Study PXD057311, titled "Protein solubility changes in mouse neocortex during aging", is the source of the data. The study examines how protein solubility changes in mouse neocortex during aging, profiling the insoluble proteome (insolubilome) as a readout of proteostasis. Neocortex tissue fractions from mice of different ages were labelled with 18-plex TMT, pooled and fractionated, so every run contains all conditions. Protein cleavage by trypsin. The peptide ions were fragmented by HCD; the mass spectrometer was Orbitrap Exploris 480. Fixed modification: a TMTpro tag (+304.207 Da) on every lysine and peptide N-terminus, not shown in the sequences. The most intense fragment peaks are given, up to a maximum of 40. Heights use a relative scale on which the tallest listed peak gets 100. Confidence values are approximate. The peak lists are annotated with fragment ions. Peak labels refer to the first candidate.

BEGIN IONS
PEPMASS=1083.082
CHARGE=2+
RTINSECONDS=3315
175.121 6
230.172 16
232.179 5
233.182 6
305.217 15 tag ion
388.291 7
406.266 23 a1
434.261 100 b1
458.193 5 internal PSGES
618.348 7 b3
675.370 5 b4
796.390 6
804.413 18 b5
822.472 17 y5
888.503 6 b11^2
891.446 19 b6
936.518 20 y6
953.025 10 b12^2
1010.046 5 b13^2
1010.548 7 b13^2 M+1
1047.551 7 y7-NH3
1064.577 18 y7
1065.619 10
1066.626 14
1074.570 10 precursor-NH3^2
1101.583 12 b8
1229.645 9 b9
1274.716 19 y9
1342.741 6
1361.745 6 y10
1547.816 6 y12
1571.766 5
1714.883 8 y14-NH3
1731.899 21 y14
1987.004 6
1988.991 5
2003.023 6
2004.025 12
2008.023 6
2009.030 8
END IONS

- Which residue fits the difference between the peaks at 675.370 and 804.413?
  The step is 129.043; glutamate (E) has residue mass 129.043 and matches it.

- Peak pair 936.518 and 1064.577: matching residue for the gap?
  The residue matching the gap of 128.059 is glutamine (Q), residue mass 128.059.

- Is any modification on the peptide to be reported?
  No, nothing to report.

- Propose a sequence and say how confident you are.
  #1 EPSGESPIQNKENAG: secure, 99%

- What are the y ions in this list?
  y5, y6, y7, y9, y10, y12 and y14.

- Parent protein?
  Erlin-1 (Erlin1, Q91X78), residues 334 to 348.